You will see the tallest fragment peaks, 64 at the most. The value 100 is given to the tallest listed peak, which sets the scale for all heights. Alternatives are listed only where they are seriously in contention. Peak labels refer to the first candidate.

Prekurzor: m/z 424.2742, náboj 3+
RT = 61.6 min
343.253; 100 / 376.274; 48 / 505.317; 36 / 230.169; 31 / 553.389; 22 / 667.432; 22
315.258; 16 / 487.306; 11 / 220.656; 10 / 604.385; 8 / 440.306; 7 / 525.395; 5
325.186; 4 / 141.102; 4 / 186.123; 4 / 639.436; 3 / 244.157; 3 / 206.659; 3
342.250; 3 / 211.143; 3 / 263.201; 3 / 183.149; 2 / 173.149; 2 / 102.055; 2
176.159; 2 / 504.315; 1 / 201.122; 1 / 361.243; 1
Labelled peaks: 376.274 [y1 +K(+229.16)], 505.317 [y2 +E], 604.385 [y3 +V], 343.253 [b1 +(+229.16)-I], 440.306 [b2 +P], 553.389 [b3 +L], 667.432 [b4 +N], 487.306 [y2-H2O], 244.157 [y2-H2O++], 315.258 [a1], 525.395 [a3], 639.436 [a4], 183.149 [int. PL-CO], 211.143 [int. PL], 325.186 [int. PLN], 102.055 [Imm-E], 230.169 [whole tag]
Likeliest peptide: (+229.16)-IPLNVEK(+229.16)
Chance of being right: 0.99
Elemental formula: C53[13C]8H105N11[15N]2O15
Calculated mass: 1269.8062 Da
Error: -4.3 ppm
Bonds covered: 6 of 6
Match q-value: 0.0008
Species: Mus musculus
Precursor neutral mass: 1269.801 Da

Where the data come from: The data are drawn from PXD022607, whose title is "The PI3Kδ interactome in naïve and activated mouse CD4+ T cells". The sample is from Mus musculus. The sample: material: CD4+ T cell blasts; extract: streptavidin affinity purification; mixed: p110δ-AviTag vs control pull-down, unstimulated vs TCR-stimulated. Proteins were subjected to digestion with trypsin. The spectra come from Q Exactive Plus, and fragmentation was by HCD.